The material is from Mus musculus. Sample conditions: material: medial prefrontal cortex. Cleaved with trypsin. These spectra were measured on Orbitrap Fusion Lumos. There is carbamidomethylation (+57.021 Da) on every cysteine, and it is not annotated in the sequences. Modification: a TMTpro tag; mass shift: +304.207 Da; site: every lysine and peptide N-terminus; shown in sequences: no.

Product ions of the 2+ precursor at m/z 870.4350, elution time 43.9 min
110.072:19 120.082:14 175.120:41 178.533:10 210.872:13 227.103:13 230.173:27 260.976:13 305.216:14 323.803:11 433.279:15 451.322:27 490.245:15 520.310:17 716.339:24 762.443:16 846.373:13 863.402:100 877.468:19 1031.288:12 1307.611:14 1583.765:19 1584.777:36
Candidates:
#1 QSLEDFPEWER: near certain, 99%
PTMs: only the fixed ones; Elemental formula: C72[13C]7H115N17[15N]2O25; Monoisotopic mass: 1738.8487 Da; Error: +3.9 ppm; Matched intensity: 63%; Bond coverage: 7 of 10; Protein: Poly(ADP-ribose) glycohydrolase (Parg, O88622); Protein positions: 693-703; Protein's organism: Mus musculus; Neutral mass: 1738.855 Da
Assignments:
175.12 → y(1) +R
490.25 → y(3) +WE
716.34 → y(5) +PE
863.40 → y(6) +F
1307.61 → y(10)
433.28 → b(1) +Q
520.31 → b(2) +S
762.44 → b(4) +LE
877.47 → b(5) +D
846.37 → y(6)-17
227.10 → int PE
120.08 → F immonium
305.22 → tag ion